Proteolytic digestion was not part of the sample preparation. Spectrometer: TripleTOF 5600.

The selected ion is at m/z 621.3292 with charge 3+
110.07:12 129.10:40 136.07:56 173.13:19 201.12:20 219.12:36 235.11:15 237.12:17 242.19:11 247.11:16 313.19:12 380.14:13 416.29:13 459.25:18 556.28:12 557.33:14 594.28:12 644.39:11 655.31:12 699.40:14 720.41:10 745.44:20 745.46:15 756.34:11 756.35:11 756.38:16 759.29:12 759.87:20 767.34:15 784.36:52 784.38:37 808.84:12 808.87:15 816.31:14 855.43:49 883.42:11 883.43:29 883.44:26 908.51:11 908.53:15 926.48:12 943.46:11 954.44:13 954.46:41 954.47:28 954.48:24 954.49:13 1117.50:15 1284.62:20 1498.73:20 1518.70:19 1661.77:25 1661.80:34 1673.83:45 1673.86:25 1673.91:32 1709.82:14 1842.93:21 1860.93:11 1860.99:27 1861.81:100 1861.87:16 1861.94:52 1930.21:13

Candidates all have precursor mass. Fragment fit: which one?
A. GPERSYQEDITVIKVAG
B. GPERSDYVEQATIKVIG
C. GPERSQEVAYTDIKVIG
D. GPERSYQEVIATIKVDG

C

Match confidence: 99%
Fragment annotation: 136.07 (immonium Y) | 784.36 (b7+) | 1861.94 (prec+) | 855.43 (a8+) | 883.43 (b8+) | 954.47 (b9+) | 1673.86 (b15+) | 745.44 (y7+) | 767.34 (b7-NH3+) | 1117.50 (b10+) | 380.14 (internal-YTD) | 416.29 (y4+) | 926.48 (a9+) | 655.31 (b6+) | 756.35 (a7+) | 908.51 (y8+) | 644.39 (y6+)